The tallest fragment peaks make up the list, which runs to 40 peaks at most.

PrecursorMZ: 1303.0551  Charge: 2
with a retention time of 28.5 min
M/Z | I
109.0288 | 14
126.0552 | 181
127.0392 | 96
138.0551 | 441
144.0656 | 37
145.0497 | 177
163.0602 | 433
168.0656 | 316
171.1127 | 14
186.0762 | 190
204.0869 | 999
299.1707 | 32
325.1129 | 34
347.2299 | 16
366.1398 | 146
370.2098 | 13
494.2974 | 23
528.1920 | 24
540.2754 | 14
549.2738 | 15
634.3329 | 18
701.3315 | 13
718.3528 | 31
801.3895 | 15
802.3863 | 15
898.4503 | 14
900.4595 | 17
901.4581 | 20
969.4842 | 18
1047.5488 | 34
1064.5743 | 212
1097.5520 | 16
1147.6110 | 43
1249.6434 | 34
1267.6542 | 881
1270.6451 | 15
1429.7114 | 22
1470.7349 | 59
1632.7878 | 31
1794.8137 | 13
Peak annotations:
| m/z | ion |
|---|---|
| 347.2299 | y3 |
| 494.2974 | y4 |
| 171.1127 | b2 |
| 299.1707 | b3 |
| 370.2098 | b4 |
| 718.3528 | b7 |
| 701.3315 | b7-NH3 |
| 801.3895 | b8-H2O |
| 900.4595 | b9-H2O |
| 138.0551 | HexNAc fragment oxonium |
| 144.0656 | HexNAc fragment oxonium |
| 168.0656 | HexNAc-2H2O oxonium |
| 186.0762 | HexNAc-H2O oxonium |
| 204.0869 | HexNAc oxonium |
| 366.1398 | HexHexNAc oxonium |
| 528.1920 | Hex2HexNAc oxonium |
| 634.3329 | Y1^2 |
| 1064.5743 | Y0 |
| 1267.6542 | Y1 |
| 1470.7349 | Y2 |
| 1632.7878 | Y3 |
| 802.3863 | b8-H2O iso1 |
Leading candidate: VAQASN(+1540.53)FTVK (90%)
Modified residues: an N-glycan of composition HexNAc2Hex7 on N6
Molecular formula: C105H173N15O60
Calculated mass: 2604.0947 Da
Protein match: LD29322p (Dmel\CG8507, Q9VH64)
Protein positions: 294-303
Order taken from the database: V1-A2, S5-N6, T8-K10

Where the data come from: The sample material stems from Drosophila melanogaster. The protease here was trypsin. These are HCD spectra acquired on Q Exactive.